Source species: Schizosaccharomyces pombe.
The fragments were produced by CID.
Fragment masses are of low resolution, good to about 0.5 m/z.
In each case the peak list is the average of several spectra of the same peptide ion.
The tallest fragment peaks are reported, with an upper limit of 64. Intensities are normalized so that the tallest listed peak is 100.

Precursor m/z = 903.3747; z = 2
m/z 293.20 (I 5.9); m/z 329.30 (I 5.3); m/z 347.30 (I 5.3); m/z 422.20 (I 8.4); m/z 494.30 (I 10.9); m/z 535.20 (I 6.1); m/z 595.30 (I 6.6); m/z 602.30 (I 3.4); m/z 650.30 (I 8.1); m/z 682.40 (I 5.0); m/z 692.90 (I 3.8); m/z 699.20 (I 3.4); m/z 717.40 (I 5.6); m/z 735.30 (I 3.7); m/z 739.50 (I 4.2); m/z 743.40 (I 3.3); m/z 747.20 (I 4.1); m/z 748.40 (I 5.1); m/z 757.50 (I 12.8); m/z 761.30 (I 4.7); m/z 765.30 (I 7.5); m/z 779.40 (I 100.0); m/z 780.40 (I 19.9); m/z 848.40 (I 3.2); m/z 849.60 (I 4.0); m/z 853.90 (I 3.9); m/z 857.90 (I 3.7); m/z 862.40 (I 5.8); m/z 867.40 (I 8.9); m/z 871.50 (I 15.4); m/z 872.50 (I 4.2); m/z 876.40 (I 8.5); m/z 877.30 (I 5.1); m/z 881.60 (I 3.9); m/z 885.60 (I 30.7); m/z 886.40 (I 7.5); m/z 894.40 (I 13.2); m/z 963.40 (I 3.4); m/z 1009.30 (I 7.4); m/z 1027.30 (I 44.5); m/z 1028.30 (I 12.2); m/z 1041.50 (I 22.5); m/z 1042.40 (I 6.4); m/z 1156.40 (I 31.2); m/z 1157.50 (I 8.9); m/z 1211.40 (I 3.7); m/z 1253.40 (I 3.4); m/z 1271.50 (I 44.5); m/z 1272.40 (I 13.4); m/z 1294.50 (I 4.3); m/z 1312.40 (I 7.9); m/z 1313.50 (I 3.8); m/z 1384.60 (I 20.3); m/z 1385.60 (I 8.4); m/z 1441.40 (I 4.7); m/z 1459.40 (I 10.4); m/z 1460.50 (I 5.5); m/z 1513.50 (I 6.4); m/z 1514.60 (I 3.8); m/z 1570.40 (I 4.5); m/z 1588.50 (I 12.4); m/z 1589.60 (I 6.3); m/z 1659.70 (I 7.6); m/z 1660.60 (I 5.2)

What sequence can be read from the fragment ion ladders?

For precursor m/z 903.3747 and charge 2+: neutral mass 1804.735 Da.

y series, C-terminal end first, starting from the mass of water plus a proton (19.018):
y 347.30: +328.28 = an open gap
y 494.30: +147.00 = F
y 595.30: +101.00 = T
y 682.40: +87.10 = S
y 779.40: +97.00 = P
y 1041.50: +262.10 = a gap that may be D + F, or D + M(+15.99), or M + M, or V + Y (this step gives no order)
y 1156.40: +114.90 = D
y 1271.50: +115.10 = D
y 1384.60: +113.10 = L/I
y 1513.50: +128.90 = E
From the final y ion to the full peptide (MH+): 292.24 = a gap that may be E + Y (this step gives no order)

From a start of one proton (1.007), the b ions read from the N-terminal end:
b2 293.20: +292.19 = a gap that may be E + Y (this step gives no order)
b3 422.20: +129.00 = E
b4 535.20: +113.00 = L/I
b5 650.30: +115.10 = D
b6 765.30: +115.00 = D
b8 1027.30: +262.00 = a gap that may be D + F, or D + M(+15.99), or M + M, or V + Y (this step gives no order)
b10 1211.40: +184.10 = a gap that may be A + L/I, or P + S (this step gives no order)
b11 1312.40: +101.00 = T
b12 1459.40: +147.00 = F
b13 1588.50: +129.10 = E
b14 1659.70: +71.20 = A
Subtracting water and the last b ion from MH+: 128.03 = K/Q

The steps fix <292.19>ELDD<262.00>PSTFEA(K/Q), where a mass stands for residues that they leave open. I and L are not distinguished.

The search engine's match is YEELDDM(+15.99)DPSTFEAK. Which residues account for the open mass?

292.19 Da is YE, whose residues add up to 292.106.
262.00 Da is M(+15.99)D, whose residues add up to 262.062.
Its calculated mass is 1804.735 Da, and the precursor gives 1804.735.

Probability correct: 0.99
Ion assignments:
ion	m/z
y(3)	347.30
y(4)	494.30
y(5)	595.30
y(6)	682.40
y(7)	779.40
y(9)	1041.50
y(10)	1156.40
y(11)	1271.50
y(12)	1384.60
y(12)++	692.90
y(13)	1513.50
y(13)++	757.50
b(2)	293.20
b(3)	422.20
b(4)	535.20
b(5)	650.30
b(6)	765.30
b(8)	1027.30
b(10)	1211.40
b(11)	1312.40
b(12)	1459.40
b(13)	1588.50
b(14)	1659.70
y(7)-H2O	761.30
y(8)-H2O	876.40
b(6)-H2O	747.20
b(8)-H2O	1009.30
b(11)-H2O	1294.50
y(7) iso1	780.40
b(8) iso1	1028.30
y(9) iso1	1042.40
y(10) iso1	1157.50
y(11) iso1	1272.40
b(11) iso1	1313.50
y(12) iso1	1385.60
b(12) iso1	1460.50
y(13) iso1	1514.60
b(13) iso1	1589.60
b(14) iso1	1660.60